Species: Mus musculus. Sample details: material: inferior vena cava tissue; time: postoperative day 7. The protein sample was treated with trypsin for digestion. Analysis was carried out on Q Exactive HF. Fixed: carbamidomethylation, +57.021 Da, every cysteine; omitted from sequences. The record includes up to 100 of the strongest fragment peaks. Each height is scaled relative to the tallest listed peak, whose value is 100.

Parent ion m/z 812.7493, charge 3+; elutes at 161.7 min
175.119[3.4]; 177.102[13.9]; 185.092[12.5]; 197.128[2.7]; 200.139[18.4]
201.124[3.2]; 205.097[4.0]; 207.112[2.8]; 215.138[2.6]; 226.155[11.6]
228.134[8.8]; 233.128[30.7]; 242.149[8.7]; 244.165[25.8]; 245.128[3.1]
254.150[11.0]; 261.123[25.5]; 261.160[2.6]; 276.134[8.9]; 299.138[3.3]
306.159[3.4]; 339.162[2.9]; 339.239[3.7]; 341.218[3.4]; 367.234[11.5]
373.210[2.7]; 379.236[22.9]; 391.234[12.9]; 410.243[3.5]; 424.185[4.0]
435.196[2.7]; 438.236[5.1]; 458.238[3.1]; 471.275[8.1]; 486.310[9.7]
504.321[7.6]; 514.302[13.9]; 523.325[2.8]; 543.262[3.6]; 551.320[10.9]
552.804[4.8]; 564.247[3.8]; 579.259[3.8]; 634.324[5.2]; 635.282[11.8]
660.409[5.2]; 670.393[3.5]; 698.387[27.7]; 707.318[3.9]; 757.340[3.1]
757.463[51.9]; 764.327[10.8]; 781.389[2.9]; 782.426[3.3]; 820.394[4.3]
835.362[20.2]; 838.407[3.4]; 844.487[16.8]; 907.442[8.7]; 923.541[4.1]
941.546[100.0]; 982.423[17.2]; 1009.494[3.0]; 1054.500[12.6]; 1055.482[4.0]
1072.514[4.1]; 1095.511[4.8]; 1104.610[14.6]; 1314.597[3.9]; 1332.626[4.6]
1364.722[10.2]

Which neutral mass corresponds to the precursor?
Take the m/z, subtract 1.00728, multiply what remains by 3, and you get 2435.226 Da.

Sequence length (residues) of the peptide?
It has 22 residues.

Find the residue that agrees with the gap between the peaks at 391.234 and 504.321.
The spacing comes out at 113.087. That corresponds to leucine or isoleucine (L/I), residue mass 113.084.

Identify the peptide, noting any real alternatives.
GFSGTFQLSFPYYPSPGVLFPK 99%

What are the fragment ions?
244.165 y2
391.234 y3
504.321 y4
660.409 y6
757.463 y7
379.236 y7^2
844.487 y8
941.546 y9
471.275 y9^2
1104.610 y10
552.804 y10^2
1364.722 y12
205.097 b2
838.407 b8
1072.514 b10
1332.626 b12
226.155 y2-H2O
486.310 y4-H2O
923.541 y9-H2O
579.259 b6-H2O
707.318 b7-H2O
820.394 b8-H2O
907.442 b9-H2O
1054.500 b10-H2O
1055.482 b10-NH3
177.102 a2
185.092 internal-PS
201.124 internal-LS
233.128 internal-PY-CO
242.149 internal-QL
245.128 internal-FP
254.150 internal-PGV
261.123 internal-PY
261.160 internal-LF
276.134 internal-FQ
367.234 internal-PGVL
424.185 internal-PYY
438.236 internal-PSPGV
514.302 internal-PGVLF
551.320 internal-PSPGVL

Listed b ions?
b2, b8, b10 and b12.

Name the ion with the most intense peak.
Ion y9 is the peak at m/z 941.546: the last 9 residues (PSPGVLFPK), charge 1+.

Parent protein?
Heterochromatin protein 1-binding protein 3 (Hp1bp3, Q3TEA8), residues 404 to 425.